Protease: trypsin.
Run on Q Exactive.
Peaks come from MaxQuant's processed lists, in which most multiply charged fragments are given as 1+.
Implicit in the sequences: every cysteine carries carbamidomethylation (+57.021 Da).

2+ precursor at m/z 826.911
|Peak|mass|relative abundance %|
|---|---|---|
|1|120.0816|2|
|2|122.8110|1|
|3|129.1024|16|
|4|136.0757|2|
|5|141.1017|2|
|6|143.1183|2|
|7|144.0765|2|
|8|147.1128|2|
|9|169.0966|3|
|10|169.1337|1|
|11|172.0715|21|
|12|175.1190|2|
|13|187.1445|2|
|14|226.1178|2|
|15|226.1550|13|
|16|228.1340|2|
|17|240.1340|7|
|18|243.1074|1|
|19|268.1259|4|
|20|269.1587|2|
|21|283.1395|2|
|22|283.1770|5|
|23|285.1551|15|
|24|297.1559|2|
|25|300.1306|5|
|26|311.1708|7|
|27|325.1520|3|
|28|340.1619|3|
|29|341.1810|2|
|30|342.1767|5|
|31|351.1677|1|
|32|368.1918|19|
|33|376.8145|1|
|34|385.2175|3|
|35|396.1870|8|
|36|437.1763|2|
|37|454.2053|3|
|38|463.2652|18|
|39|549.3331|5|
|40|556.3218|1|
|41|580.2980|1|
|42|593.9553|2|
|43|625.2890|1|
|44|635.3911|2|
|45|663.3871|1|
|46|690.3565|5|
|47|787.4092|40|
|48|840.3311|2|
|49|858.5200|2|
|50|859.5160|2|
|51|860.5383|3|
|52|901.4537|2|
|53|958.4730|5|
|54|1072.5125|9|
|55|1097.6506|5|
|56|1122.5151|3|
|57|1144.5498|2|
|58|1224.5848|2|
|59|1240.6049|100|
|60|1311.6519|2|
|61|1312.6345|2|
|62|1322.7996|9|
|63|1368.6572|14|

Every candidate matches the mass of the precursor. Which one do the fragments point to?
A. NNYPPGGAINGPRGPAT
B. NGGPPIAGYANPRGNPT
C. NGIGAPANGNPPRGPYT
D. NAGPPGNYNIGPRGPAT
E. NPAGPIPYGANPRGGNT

NGIGAPANGNPPRGPYT, labeled C.

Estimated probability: 99%
Labelled peaks: 136.0757 immonium Y; 141.1017 int AP-28; 144.0765 a2; 169.0966 int AP; 172.0715 b2; 226.1178 int GAP; 228.1340 int GIG; 240.1340 int APA; 243.1074 int ANG; 268.1259 b3-17; 283.1395 int PAN; 285.1551 b3; 297.1559 int GAPA; 325.1520 b4-17; 340.1619 int PANG; 342.1767 b4; 396.1870 b5-17; 454.2053 int PANGN; 690.3565 y6; 787.4092 y7; 901.4537 y8; 958.4730 y9; 1072.5125 y10; 1240.6049 y12; 1311.6519 y13; 1368.6572 y14